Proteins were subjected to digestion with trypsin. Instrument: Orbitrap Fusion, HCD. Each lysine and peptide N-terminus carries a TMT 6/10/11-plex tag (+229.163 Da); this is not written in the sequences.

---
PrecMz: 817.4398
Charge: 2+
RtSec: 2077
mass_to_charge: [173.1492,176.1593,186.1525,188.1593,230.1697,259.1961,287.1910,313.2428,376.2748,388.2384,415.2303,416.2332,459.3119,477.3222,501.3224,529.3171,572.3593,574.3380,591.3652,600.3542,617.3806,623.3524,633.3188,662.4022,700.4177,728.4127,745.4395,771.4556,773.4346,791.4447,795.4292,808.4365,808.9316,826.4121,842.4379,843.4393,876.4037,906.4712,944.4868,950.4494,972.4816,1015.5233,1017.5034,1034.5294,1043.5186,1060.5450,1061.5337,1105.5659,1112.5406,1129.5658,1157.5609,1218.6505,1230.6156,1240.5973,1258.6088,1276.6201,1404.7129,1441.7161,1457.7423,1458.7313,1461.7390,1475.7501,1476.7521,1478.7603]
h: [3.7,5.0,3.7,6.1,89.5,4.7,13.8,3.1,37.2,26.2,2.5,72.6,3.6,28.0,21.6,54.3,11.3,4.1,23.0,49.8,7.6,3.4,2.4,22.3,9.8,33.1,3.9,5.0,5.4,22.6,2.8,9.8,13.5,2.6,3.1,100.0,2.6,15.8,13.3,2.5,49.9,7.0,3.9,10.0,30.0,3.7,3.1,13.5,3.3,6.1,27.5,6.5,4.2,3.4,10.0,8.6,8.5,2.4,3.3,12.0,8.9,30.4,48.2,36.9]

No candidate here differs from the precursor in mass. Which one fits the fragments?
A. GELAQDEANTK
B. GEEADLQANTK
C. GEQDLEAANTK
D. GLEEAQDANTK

A, which is GELAQDEANTK. Looking at matched b and y ions, we get 19 for A, 11 for B, 11 for C and 11 for D.

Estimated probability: 0.99
Fragment annotation: [(230.1697, "cleaved tag"), (259.1961, "a1"), (287.1910, "b1"), (376.2748, "y1"), (388.2384, "a2"), (416.2332, "b2"), (459.3119, "y2-H2O"), (477.3222, "y2"), (501.3224, "a3"), (529.3171, "b3"), (572.3593, "a4"), (574.3380, "y3-NH3"), (591.3652, "y3"), (600.3542, "b4"), (662.4022, "y4"), (700.4177, "a5"), (728.4127, "b5"), (773.4346, "y5-H2O"), (791.4447, "y5"), (808.4365, "prec-H2O^2+"), (808.9316, "prec-NH3^2+"), (826.4121, "b6-NH3"), (843.4393, "b6"), (906.4712, "y6"), (944.4868, "a7"), (972.4816, "b7"), (1015.5233, "a8"), (1017.5034, "y7-NH3"), (1034.5294, "y7"), (1043.5186, "b8"), (1105.5659, "y8"), (1129.5658, "a9"), (1157.5609, "b9"), (1218.6505, "y9"), (1230.6156, "a10"), (1240.5973, "b10-H2O"), (1258.6088, "b10")]